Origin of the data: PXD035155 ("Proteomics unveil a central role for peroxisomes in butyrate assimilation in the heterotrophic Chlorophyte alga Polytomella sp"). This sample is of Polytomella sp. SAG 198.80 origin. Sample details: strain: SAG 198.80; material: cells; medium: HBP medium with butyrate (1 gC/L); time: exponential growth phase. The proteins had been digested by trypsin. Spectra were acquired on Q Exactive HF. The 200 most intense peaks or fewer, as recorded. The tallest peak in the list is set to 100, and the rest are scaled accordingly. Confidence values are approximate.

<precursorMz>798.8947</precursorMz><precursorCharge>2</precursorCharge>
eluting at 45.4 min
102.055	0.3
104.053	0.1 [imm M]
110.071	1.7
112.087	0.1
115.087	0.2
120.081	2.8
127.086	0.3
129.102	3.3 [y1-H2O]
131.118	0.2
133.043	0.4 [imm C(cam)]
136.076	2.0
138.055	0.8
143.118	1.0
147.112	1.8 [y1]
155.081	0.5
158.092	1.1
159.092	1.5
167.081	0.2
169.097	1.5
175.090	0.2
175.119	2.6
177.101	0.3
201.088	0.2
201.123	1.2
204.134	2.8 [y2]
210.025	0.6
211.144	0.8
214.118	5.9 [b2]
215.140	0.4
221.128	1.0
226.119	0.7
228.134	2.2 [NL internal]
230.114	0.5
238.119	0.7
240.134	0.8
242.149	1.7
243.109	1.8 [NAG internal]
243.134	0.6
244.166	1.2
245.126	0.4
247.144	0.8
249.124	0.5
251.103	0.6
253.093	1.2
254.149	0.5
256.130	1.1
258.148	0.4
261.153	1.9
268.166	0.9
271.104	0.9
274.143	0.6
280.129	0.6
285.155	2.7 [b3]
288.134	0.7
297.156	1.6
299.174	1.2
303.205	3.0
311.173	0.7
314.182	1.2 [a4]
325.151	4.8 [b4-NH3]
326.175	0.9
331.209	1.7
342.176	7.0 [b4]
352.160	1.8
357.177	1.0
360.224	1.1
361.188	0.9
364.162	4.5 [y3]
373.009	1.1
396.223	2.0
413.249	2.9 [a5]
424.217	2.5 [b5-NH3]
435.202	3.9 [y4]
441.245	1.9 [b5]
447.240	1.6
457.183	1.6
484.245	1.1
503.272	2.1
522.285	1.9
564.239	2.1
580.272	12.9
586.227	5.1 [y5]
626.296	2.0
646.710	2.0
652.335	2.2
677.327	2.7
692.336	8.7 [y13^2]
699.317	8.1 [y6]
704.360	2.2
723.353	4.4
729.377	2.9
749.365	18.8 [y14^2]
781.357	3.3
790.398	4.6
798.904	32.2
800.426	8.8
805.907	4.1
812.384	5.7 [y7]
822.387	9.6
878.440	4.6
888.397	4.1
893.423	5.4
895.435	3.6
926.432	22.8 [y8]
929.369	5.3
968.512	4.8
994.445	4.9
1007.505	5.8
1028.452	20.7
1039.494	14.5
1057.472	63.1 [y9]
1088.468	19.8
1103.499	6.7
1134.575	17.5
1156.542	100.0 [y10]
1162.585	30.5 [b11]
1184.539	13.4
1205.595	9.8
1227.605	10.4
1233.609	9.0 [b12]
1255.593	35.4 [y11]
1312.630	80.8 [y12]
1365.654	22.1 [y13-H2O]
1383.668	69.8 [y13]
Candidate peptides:
1. VNAGVVMNLIEAC[Carbamidomethyl]GK and a sodium ion in place of a proton (+21.982 Da), position not fixed by the fragments, probability 0.90
Measured neutral mass: 1595.775 Da